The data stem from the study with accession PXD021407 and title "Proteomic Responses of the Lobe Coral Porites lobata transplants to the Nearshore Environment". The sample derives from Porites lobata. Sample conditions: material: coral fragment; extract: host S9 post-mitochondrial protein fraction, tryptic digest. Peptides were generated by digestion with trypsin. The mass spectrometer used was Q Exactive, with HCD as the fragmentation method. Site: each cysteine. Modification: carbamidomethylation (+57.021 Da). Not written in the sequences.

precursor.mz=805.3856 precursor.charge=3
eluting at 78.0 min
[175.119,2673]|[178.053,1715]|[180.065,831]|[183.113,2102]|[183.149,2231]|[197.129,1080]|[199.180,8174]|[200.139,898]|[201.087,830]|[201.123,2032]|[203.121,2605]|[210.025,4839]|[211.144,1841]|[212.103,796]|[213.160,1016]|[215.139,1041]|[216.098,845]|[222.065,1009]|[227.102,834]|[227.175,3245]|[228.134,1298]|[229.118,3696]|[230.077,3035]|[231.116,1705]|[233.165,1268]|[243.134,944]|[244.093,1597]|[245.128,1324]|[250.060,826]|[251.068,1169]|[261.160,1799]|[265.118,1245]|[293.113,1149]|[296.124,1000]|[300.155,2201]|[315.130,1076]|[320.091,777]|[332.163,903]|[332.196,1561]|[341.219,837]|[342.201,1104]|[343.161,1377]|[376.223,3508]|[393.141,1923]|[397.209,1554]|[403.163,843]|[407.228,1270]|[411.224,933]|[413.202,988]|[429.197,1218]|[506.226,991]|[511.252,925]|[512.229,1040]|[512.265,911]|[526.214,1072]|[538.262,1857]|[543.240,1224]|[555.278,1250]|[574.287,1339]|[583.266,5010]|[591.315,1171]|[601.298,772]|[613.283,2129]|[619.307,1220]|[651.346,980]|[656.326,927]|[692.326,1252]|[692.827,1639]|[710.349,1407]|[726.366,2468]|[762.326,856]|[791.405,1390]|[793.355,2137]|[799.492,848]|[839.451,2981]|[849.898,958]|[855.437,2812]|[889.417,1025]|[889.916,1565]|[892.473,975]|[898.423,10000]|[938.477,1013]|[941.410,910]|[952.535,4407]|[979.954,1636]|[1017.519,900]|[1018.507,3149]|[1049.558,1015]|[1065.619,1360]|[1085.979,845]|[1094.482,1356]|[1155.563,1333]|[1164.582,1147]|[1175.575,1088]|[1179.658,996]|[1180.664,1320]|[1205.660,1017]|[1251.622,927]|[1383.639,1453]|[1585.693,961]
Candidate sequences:
* LIDNYPLSDGGNHYGFITFDR	firm, 99%
Mods: none | Elemental formula: C110H156N28O34 | Explained intensity: 37% | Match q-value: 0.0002 | Observed mass: 2413.135 Da
Peak identities:
| m/z | ion |
|---|---|
| 898.423 | y16(2+) |
| 199.180 | a2 |
| 227.175 | b2 |
| 1018.507 | y8 |
| 230.077 | internal DGG |
| 855.437 | y7 |
| 175.119 | y1 |
| 793.355 | y14(2+) |
| 393.141 | internal DNY |
| 538.262 | y4 |
| 692.827 | y12(2+) iso1 |
| 979.954 | y17(2+) |
| 889.916 | y16-NH3(2+) |
| 1383.639 | y12 |
| 343.161 | internal IDN |
| 1094.482 | y19(2+) |
| 1155.563 | y9 |
| 692.326 | y12(2+) |
| 619.307 | b5 |
| 591.315 | a5 |
| 342.201 | b3 |
| 889.417 | y16-H2O(2+) |
| 506.226 | internal IDNY |
| 413.202 | internal PLSD |
| 651.346 | y5 |
| 1585.693 | y14 |
| 849.898 | y15(2+) |
| 1085.979 | y19-NH3(2+) |
| 601.298 | b5-H2O |
Probable second peptide in the scan: LDAENILLITDSYK, 2+, precursor 804.43. Ions: b2 229.118, b3 300.155, y3 397.209, b4 429.197, b5 543.240, y5 613.283, b6 656.326, y6 726.366, y7 839.451, y8 952.535, y9 1065.619, y10 1179.658